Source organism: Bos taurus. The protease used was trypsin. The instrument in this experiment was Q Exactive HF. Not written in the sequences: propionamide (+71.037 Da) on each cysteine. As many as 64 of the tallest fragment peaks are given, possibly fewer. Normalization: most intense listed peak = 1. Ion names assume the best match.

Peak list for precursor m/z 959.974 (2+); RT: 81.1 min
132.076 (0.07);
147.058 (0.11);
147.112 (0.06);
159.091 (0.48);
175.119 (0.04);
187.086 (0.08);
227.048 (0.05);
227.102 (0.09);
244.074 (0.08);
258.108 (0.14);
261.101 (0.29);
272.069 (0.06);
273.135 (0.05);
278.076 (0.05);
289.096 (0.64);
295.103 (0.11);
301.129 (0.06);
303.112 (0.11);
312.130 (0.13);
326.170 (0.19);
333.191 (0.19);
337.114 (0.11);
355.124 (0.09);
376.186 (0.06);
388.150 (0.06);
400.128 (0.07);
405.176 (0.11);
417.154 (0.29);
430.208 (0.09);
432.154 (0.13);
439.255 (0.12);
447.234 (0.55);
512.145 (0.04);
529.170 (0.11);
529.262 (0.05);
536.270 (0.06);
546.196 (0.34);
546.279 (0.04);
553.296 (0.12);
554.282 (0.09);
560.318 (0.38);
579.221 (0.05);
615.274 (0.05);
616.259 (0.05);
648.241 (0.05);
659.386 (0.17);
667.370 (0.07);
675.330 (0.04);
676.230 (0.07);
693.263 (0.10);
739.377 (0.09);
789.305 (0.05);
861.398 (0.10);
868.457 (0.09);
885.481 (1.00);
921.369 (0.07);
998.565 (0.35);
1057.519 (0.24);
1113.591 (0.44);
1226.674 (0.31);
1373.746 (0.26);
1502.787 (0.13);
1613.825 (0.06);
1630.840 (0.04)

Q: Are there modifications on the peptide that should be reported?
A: No, none.

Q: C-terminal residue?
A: K = lysine.

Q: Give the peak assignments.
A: 147.11: y1, 159.09: immonium W, 227.10: int. PE, 258.11: int. QE, 261.10: a2, 272.07: b2-NH3, 273.14: int. NW-CO, 289.10: b2, 301.13: int. NW, 303.11: int. CQ, 326.17: int. DLP, 333.19: y2, 376.19: int. FLD, 400.13: b3-NH3, 405.18: int. QEF, 417.15: b3, 430.21: y3-NH3, 432.15: int. CQE, 439.26: int. LDLP, 447.23: y3, 529.17: b4-NH3, 546.20: b4, 553.30: int. PEVIN, 560.32: y4, 579.22: int. CQEF, 659.39: y5, 693.26: b5, 739.38: int. PEVINW, 868.46: y7-NH3, 885.48: y7, 921.37: b7, 998.57: y8, 1113.59: y9, 1226.67: y10, 1373.75: y11, 1502.79: y12, 1613.83: y13-NH3, 1630.84: y13

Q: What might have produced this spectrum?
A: NCQEFLDLPEVINWK, 0.99